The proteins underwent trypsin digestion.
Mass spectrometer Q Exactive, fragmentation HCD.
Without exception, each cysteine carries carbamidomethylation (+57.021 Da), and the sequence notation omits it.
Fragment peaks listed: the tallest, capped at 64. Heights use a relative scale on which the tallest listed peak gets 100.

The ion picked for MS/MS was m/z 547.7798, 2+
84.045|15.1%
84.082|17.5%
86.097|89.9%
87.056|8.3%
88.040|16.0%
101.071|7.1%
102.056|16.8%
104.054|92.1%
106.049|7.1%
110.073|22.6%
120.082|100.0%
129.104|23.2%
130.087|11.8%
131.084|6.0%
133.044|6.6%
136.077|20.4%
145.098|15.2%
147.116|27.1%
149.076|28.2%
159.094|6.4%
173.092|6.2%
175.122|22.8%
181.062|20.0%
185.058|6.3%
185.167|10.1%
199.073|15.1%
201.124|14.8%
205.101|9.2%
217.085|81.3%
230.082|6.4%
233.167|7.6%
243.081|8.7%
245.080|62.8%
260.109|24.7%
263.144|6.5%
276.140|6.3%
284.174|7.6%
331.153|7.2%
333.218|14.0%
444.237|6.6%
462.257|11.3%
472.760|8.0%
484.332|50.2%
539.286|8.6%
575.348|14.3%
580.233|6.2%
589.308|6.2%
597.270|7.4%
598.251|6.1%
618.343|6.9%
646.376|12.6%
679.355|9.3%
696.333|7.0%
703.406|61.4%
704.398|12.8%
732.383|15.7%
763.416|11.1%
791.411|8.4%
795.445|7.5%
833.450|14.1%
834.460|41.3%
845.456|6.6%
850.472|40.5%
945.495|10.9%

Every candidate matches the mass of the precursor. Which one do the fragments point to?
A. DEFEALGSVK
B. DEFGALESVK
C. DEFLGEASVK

Option B.

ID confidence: 99%
Identified fragments:
F immonium	120.082
L/I immonium	86.097
a2	217.085
b2	245.080
y7	703.406
y8	850.472
y1	147.116
y1-H2O	129.104
K-NH3 immonium	84.082
E immonium	102.056
a1	88.040
E-H2O immonium	84.045
y5	575.348
y8-NH3	833.450
y3	333.218
y6	646.376
y1-NH3	130.087
y4	462.257
internal FG	205.101
y4-H2O	444.237
internal FGA	276.140